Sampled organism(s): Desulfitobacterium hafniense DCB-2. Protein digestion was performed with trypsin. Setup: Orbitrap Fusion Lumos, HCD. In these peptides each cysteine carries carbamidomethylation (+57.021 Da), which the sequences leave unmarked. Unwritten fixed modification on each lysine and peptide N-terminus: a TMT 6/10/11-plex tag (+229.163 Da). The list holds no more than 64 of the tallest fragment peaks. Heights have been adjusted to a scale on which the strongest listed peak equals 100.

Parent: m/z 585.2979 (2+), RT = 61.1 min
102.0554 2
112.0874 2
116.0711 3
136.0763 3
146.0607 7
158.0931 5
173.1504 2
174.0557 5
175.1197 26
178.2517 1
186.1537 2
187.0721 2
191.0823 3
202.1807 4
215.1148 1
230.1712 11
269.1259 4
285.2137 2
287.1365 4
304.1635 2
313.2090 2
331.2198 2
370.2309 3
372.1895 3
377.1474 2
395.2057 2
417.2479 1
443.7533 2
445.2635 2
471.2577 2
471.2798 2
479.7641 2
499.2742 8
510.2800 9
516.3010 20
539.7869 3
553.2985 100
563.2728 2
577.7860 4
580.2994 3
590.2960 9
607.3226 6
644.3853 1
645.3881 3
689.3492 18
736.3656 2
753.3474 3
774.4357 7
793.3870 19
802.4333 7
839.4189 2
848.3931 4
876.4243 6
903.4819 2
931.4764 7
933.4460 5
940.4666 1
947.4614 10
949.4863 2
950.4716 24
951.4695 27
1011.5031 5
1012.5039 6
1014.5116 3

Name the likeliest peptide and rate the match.
1) M(+15.99)GEW(+3.99)IER (90%)

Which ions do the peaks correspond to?
- 175.1197: y1
- 304.1635: y2
- 417.2479: y3
- 607.3226: y4
- 736.3656: y5
- 793.3870: y6
- 563.2728: b3
- 753.3474: b4
- 158.0931: y1-NH3
- 287.1365: y2-NH3
- 590.2960: y4-NH3
- 370.2309: b2-CH4SO
- 499.2742: b3-CH4SO
- 689.3492: b4-CH4SO
- 802.4333: b5-CH4SO
- 931.4764: b6-CH4SO
- 553.2985: parent-CH4SO++
- 102.0554: Imm-E
- 112.0874: Imm-R-NH3
- 230.1712: whole tag

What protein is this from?
Sulfite reductase, dissimilatory-type beta subunit (Dhaf_0253, B8G0Q2), residues 309 to 315.

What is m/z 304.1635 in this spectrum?
The peak at m/z 304.1635 is the ion y2, which here means the last 2 residues (ER), charge 1+.

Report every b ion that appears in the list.
b3 and b4.

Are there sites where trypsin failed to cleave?
Missed sites: 0.